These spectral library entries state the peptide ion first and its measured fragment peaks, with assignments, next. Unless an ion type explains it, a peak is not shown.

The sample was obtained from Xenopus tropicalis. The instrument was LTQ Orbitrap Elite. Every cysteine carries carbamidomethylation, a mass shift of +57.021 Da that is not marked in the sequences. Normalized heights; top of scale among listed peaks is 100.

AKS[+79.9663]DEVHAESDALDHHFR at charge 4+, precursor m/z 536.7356
m/z 173.091 I 9 int(AE-CO)
m/z 175.119 I 49 y1
m/z 183.112 I 8 b2-NH3
m/z 200.138 I 36 b2
m/z 201.086 I 9 int(AE)
m/z 209.103 I 8 int(HA)
m/z 230.126 I 19 y3++
m/z 274.102 I 9 int(SDA)
m/z 298.655 I 71 y4++
m/z 322.187 I 57 y2
m/z 448.231 I 21 y7++
m/z 459.245 I 100 y3
m/z 478.888 I 9 y12+++
m/z 549.260 I 22 y9++
m/z 596.302 I 77 y4
m/z 612.294 I 24 b6-H3PO4
m/z 640.291 I 9 y11-H2O++
m/z 649.301 I 37 y11++
m/z 711.332 I 47 y5
Posterior probability: 0.95

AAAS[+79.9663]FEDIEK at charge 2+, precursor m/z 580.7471
m/z 84.045 I 34 E-H2O immonium
m/z 84.081 I 39 K-NH3 immonium
m/z 86.097 I 65 L/I immonium
m/z 102.055 I 42 E immonium
m/z 115.087 I 100 a2
m/z 120.081 I 28 F immonium
m/z 129.102 I 44 y1-H2O
m/z 130.086 I 18 y1-NH3
m/z 143.081 I 99 b2
m/z 147.113 I 39 y1
m/z 258.145 I 18 y2-H2O
m/z 276.155 I 18 y2
m/z 389.239 I 20 y3
m/z 460.720 I 21 y8-H3PO4++
m/z 504.266 I 21 y4
m/z 633.309 I 38 y5
m/z 780.375 I 16 y6
m/z 849.395 I 27 y7-H3PO4
m/z 920.436 I 52 y8-H3PO4
m/z 947.367 I 7 y7
Posterior probability: 0.99